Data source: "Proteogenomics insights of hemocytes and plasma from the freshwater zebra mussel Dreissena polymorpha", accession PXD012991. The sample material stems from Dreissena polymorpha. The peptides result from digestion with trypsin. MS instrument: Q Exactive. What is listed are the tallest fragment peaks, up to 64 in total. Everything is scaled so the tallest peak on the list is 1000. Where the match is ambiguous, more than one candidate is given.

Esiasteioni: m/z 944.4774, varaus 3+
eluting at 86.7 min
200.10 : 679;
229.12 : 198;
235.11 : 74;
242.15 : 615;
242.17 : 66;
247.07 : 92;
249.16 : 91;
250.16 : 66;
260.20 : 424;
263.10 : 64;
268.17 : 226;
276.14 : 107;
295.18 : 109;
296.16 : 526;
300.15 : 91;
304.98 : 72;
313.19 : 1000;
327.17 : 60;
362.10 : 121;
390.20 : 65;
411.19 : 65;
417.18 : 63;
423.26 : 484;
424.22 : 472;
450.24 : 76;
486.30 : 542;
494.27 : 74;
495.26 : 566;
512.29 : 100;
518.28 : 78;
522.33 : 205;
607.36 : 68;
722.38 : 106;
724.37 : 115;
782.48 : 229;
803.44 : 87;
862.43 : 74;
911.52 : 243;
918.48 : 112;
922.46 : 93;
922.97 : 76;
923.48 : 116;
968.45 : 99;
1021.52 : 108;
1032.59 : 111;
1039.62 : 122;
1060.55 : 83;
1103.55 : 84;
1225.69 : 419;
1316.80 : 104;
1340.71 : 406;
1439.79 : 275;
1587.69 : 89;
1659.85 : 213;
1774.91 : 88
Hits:
1. QALQAIDMDANGYVDWKEFLVYLK selected as M+1 | moderate
2. QALQALDMDADGYVDWKEFLVYLK | very weak
Explained peaks (first sequence): 200.10 b2; 229.12 internal ID; 242.15 internal LQ; 247.07 internal DM; 260.20 y2; 295.18 b3-H2O; 296.16 b3-NH3; 300.15 internal AID; 313.19 b3; 362.10 internal DMD; 390.20 internal EFL; 423.26 y3; 424.22 b4-NH3; 494.27 b5-H2O; 495.26 b5-NH3; 512.29 b5; 522.33 y4; 607.36 b6-H2O; 722.38 b7-H2O; 782.48 y6; 911.52 y7; 922.97 y15++; 923.48 y15++ isotope; 968.45 b9-H2O; 1039.62 y8; 1225.69 y9; 1340.71 y10; 1439.79 y11; 1587.69 b15-H2O; 1659.85 y13